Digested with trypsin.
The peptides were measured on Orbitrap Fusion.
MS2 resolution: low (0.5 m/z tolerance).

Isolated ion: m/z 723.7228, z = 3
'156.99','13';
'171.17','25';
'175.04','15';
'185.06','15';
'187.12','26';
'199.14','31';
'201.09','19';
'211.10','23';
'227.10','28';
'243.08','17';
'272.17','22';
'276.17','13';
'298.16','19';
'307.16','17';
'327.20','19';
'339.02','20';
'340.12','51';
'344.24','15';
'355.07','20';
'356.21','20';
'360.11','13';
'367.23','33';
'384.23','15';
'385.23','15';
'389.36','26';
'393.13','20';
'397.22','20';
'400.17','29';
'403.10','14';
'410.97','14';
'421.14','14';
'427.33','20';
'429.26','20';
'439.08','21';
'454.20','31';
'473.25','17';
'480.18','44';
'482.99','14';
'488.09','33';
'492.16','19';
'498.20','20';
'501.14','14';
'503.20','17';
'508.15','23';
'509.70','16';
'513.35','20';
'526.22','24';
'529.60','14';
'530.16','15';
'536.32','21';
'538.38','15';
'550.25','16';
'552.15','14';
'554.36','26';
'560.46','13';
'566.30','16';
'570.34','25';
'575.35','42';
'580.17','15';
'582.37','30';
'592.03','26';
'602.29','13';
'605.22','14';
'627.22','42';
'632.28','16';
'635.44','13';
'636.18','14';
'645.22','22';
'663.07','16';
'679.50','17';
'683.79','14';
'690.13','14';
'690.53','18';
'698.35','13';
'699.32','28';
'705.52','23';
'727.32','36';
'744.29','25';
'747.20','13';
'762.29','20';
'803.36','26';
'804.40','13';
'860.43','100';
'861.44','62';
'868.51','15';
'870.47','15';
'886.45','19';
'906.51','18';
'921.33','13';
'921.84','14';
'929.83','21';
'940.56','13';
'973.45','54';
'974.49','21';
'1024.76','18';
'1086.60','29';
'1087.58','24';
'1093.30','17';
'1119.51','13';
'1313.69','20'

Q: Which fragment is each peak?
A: 276.17 (y_2 +EK), 488.09 (y_4 +VI), 575.35 (y_5 +S), 803.36 (y_7 +EV), 860.43 (y_8 +G), 973.45 (y_9 +L), 1086.60 (y_10 +I), 201.09 (b_2 +EA), 403.10 (b_4 +DS), 645.22 (b_6 +LE), 744.29 (b_7 +V), 683.79 (b_13++), 498.20 (b_5-H2O), 627.22 (b_6-H2O), 804.40 (y_7 iso1), 861.44 (y_8 iso1), 974.49 (y_9 iso1), 1087.58 (y_10 iso1)

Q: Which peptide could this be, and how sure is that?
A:
#1 EADSLEVIPEILGEVSVIEK, high, 99%